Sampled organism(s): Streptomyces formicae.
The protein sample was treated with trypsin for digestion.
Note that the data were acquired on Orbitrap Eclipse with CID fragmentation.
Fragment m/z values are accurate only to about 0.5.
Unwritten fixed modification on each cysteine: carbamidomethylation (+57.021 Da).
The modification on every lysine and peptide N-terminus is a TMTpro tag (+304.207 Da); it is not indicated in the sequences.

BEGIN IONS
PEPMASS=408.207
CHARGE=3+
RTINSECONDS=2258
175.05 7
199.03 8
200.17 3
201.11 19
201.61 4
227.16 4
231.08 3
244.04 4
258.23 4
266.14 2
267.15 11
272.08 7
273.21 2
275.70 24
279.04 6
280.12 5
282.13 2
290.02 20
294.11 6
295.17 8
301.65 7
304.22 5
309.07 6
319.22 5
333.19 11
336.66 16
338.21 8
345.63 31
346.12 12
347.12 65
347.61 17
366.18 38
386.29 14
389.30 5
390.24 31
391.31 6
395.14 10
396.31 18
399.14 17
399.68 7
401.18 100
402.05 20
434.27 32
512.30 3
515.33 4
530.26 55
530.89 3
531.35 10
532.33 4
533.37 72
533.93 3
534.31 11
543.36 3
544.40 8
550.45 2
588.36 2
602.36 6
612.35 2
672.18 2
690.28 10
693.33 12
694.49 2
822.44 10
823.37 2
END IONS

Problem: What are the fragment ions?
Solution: y1 = 175.05 | y3²⁺ = 201.11 | b2²⁺ = 267.15 | y2 = 304.22 | y5-H2O²⁺ = 336.66 | y5²⁺ = 345.63 | y6-H2O²⁺ = 386.29 | y6²⁺ = 395.14 | y3 = 401.18 | y3 M+1 = 402.05 | b1 = 434.27 | b2-H2O = 515.33 | y4 = 530.26 | b2 = 533.37 | y5 = 690.28 | b3 = 693.33 | b3 M+1 = 694.49 | b4 = 822.44 | b4 M+1 = 823.37

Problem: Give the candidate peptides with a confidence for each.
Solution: EVCEPER
Certainty: secure

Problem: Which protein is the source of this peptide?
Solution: Uncharacterized protein (KY5_6404c, A0A291QIL1), residues 88 to 94.

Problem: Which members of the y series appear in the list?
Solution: y1, y2, y3, y4, y5 and y6.

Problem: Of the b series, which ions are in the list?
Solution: b1, b2, b3 and b4.

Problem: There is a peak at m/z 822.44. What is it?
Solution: It is b4 at m/z 822.44: the first 4 residues (EVCE), charge 1+.